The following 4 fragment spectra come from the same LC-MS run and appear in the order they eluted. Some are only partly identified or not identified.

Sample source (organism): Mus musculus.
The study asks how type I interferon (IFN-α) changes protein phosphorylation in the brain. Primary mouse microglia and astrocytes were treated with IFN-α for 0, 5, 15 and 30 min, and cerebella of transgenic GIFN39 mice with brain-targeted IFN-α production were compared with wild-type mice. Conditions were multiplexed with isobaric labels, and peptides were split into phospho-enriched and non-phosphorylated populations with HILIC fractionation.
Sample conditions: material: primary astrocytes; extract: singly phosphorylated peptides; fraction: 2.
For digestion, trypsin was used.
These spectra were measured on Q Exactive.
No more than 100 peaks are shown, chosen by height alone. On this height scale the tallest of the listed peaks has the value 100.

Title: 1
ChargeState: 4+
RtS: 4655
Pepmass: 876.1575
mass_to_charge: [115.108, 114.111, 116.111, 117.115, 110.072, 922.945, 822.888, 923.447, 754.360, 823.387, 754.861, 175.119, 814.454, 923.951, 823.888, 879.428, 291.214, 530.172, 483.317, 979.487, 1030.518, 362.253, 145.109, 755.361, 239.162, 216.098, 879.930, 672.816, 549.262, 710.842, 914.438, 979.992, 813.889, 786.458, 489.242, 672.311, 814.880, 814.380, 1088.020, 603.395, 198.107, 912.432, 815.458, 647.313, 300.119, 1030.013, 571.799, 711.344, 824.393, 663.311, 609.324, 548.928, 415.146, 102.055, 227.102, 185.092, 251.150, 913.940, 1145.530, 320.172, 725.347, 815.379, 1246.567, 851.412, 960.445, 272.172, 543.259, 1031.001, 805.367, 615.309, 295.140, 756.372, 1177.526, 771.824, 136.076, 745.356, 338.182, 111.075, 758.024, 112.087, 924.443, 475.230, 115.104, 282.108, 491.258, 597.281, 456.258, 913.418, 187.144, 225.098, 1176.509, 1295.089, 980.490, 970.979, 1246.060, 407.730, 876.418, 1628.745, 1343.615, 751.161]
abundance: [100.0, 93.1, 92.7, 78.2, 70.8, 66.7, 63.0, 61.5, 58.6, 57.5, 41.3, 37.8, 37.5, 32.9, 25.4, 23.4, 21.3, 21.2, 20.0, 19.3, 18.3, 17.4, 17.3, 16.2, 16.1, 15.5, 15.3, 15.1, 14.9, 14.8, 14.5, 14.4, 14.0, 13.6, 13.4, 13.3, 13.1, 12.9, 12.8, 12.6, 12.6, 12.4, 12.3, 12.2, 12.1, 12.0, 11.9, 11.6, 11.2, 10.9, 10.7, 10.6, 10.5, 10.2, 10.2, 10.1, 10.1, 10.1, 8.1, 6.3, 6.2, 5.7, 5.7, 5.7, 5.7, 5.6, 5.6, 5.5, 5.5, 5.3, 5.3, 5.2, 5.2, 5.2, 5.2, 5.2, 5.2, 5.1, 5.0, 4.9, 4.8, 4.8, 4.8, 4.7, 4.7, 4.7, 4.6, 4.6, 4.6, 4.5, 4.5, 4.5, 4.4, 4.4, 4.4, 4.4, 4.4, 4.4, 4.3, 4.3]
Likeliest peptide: not identified

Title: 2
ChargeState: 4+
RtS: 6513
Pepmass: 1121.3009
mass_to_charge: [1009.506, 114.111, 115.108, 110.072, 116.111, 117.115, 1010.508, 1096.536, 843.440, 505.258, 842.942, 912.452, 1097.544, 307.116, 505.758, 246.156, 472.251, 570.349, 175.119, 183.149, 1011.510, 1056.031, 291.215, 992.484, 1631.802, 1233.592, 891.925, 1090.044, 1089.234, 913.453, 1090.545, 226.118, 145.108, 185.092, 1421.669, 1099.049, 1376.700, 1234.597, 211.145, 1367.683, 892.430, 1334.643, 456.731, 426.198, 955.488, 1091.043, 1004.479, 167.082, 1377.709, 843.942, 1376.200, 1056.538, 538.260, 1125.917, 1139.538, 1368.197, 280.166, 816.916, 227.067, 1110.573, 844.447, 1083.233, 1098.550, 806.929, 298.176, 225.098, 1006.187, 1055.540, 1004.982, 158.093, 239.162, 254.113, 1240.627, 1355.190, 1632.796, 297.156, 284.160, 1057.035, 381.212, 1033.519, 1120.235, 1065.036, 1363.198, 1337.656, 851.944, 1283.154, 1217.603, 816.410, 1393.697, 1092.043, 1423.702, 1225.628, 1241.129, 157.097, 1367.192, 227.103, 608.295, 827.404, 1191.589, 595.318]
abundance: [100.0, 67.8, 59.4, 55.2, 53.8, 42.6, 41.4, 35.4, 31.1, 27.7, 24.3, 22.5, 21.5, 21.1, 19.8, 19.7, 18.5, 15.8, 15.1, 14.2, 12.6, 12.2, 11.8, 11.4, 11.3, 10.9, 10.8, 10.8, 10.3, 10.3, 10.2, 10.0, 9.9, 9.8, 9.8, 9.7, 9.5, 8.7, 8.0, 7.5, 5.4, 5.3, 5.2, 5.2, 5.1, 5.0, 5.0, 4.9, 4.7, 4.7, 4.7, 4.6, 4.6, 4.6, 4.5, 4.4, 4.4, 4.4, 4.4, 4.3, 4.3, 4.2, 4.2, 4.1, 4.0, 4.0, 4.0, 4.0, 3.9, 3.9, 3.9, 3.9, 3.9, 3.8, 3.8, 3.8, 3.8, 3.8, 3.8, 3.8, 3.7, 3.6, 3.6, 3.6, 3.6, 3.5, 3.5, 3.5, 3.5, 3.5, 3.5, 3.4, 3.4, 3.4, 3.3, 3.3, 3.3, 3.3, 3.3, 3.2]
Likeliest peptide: unknown

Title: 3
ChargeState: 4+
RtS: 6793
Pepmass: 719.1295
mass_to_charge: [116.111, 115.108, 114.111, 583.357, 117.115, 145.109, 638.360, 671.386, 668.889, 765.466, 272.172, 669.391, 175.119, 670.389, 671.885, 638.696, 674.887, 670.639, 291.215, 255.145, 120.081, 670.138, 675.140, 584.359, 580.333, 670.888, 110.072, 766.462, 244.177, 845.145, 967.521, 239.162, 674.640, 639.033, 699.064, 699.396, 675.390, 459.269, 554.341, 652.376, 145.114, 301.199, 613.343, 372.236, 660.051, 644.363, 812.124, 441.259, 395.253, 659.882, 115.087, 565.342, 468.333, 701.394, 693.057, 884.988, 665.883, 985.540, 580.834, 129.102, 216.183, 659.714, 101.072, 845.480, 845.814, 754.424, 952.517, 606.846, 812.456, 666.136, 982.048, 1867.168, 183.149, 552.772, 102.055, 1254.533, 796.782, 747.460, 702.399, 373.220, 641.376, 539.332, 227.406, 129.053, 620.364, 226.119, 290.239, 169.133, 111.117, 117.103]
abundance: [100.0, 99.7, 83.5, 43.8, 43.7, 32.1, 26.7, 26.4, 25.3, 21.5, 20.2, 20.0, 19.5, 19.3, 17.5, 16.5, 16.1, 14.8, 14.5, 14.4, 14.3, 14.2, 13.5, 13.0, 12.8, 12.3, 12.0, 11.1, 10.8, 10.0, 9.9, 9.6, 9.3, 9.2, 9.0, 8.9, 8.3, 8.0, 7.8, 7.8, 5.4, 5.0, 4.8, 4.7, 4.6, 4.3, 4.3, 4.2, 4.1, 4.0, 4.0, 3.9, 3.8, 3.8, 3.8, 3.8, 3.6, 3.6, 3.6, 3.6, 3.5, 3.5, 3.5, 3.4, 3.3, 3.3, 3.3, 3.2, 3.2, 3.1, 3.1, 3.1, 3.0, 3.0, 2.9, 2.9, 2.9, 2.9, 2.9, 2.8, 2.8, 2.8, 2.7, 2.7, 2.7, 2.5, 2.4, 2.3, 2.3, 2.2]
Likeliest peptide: (+144.10)-VQSLEGEK(+144.10)LS(+79.97)PK(+144.10)SDIS(+79.97)PLTPR, probability 99%
Formula: C111[13C]9H207N30[15N]3O43P2 | Share of listed intensity explained: 64% | From protein: Microtubule-associated protein 1B (Map1b, P14873)
Marked peaks:
imm(Q) 101.072
imm(E) 102.055
tag reporter 114.111
tag reporter 115.108
tag reporter 116.111
tag reporter 117.103
tag reporter 117.115
whole tag 145.109
y1 175.119
a1 216.183
b1 244.177
y2-NH3 255.145
y2 272.172
b2 372.236
y3 373.220
b3-H2O 441.259
b3 459.269
b4-H2O 554.341
y5-H2O 565.342
b8(2+) 580.333
b8(2+) isotope 580.834
y5 583.357
y5 isotope 584.359
y10-H3PO4(2+) 620.364
y6-H3PO4 652.376
y11-H3PO4(2+) 668.889
y11-H3PO4(2+) isotope 669.391
b10-H3PO4(2+) 671.386
b10-H3PO4(2+) isotope 671.885
b5 701.394
b5 isotope 702.399
y7-H3PO4 765.466
y9-H3PO4 967.521

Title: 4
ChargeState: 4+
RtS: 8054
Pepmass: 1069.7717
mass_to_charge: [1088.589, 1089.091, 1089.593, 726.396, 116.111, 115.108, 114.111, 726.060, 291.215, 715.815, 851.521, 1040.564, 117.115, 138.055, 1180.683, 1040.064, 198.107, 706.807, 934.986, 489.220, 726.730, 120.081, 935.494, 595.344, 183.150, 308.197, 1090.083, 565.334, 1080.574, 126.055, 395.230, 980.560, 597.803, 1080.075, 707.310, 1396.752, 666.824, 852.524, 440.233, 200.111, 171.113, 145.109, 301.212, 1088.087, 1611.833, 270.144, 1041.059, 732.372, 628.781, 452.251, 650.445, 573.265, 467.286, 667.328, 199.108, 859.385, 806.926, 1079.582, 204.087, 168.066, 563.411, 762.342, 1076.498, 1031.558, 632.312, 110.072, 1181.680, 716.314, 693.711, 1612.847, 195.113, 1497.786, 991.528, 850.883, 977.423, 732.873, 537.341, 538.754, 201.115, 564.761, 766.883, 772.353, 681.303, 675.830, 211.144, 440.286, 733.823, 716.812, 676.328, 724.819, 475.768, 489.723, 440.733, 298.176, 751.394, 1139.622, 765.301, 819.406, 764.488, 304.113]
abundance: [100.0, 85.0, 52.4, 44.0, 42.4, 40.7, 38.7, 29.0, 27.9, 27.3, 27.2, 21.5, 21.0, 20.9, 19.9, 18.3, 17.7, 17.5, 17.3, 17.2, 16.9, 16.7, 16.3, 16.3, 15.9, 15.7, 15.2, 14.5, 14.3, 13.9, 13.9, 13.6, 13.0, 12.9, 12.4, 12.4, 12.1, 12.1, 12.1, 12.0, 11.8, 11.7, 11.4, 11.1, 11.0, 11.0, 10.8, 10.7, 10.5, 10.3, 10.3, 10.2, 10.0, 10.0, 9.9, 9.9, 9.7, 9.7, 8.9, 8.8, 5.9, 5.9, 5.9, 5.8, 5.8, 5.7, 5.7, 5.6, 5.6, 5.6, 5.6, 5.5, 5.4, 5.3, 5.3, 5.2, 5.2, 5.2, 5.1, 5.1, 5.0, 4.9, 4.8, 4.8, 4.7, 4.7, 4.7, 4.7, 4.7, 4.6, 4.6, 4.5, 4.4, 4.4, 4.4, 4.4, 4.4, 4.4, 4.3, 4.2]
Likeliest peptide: no peptide assigned